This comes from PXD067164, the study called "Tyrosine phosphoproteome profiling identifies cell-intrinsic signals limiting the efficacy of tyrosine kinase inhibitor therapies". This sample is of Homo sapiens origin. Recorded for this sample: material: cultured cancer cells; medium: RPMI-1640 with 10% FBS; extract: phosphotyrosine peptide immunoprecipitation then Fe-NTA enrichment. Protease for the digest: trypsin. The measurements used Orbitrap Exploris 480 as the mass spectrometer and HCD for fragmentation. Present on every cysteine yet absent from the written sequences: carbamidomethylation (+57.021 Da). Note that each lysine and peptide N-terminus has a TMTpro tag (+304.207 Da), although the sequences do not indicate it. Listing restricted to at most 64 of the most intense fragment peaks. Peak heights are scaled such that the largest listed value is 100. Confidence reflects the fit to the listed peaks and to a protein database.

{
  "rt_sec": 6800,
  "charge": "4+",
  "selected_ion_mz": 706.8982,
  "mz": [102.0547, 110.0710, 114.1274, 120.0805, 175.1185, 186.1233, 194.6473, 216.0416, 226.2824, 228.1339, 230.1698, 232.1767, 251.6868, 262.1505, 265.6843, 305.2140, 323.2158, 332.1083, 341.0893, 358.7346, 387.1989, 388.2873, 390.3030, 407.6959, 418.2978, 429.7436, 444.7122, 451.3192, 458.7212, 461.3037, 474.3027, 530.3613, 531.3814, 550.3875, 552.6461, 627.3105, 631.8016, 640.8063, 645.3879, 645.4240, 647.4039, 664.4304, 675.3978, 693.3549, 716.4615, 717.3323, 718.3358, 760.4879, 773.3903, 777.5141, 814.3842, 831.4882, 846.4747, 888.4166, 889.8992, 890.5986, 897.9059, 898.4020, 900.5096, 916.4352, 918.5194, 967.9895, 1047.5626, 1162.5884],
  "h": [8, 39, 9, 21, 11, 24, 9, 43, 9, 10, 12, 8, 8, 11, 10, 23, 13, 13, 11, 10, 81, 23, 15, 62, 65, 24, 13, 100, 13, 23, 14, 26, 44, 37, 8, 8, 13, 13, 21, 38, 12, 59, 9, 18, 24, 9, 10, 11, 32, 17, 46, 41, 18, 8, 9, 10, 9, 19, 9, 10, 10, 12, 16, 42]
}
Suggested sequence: IINADSEDPKY(ph)IINVK
Match confidence: 0.99
Modifications: phosphorylation on Y11
Formula: C106[13C]21H210N23[15N]6O39P
Monoisotopic mass: 2823.5605 Da
Bonds covered: 14 of 15
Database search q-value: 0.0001
Protein: 26S proteasome regulatory subunit 7 (PSMC2, P35998)
Organism: Homo sapiens
Precursor neutral mass: 2823.564 Da
Order not shown by the fragments: P9-K10
Fragment assignments:
102.0547  imm. E
216.0416  imm. Y(ph)
228.1339  int. IN
305.2140  cleaved tag
332.1083  int. DSE
390.3030  a1
418.2978  b1
451.3192  y1
530.3613  int. PK
531.3814  b2
550.3875  y2
645.3879  int. DPK
645.4240  b3
647.4039  y3-NH3
664.4304  y3
716.4615  b4
760.4879  y4-NH3
773.3903  int. PKY(ph)
777.5141  y4
831.4882  b5
846.4747  b10^2
888.4166  int. DPKY(ph)
890.5986  y5
900.5096  b6-H2O
918.5194  b6
967.9895  b11^2
1047.5626  b7
1162.5884  b8